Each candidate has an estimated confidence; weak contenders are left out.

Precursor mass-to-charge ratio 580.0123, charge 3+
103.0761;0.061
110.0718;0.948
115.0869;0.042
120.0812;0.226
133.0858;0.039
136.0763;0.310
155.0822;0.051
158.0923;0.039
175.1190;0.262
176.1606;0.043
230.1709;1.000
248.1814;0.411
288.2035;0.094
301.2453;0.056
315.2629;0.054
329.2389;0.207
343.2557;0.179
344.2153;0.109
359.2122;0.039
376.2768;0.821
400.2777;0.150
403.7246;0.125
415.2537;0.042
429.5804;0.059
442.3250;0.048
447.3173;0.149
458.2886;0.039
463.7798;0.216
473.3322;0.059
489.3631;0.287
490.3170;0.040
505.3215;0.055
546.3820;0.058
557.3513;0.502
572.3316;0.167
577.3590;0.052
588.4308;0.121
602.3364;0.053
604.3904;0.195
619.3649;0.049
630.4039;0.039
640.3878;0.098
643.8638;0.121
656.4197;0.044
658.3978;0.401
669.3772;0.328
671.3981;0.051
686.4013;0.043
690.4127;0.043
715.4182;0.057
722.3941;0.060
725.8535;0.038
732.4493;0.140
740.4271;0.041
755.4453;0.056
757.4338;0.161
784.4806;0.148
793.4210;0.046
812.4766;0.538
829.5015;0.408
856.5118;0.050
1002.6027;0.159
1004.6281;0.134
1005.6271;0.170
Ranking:
- (tmt)-VLDTPGPPQDLK(tmt) (secure, 99%)
Monoisotopic mass: 1737.0078 Da
Precursor mass error: +4.2 ppm
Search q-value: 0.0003
Protein: Titin (TTN, Q8WZ42)
Position in protein: 22875-22886
Protein's organism: Homo sapiens
Peaks accounted for:
cleaved tag	230.1709
a1+	301.2453
b1+	329.2389
y1+	376.2768
y5++	415.2537
b2+	442.3250
y6++	463.7798
y2+	489.3631
b3+	557.3513
y3+	604.3904
a4+	630.4039
b4-H2O+	640.3878
b4+	658.3978
y4-NH3+	715.4182
y4+	732.4493
b5+	755.4453
a6+	784.4806
b6+	812.4766
y5+	829.5015

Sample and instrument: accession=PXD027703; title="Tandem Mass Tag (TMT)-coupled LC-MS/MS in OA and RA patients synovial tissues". Source species: Homo sapiens. The sample: run type: fraction series; material: synovial tissue; mixed groups: rheumatoid arthritis pools and osteoarthritis pools; extract: high pH reversed-phase peptide fraction. Cleaved with trypsin. Instrument used: Q Exactive. Fragmentation used: HCD.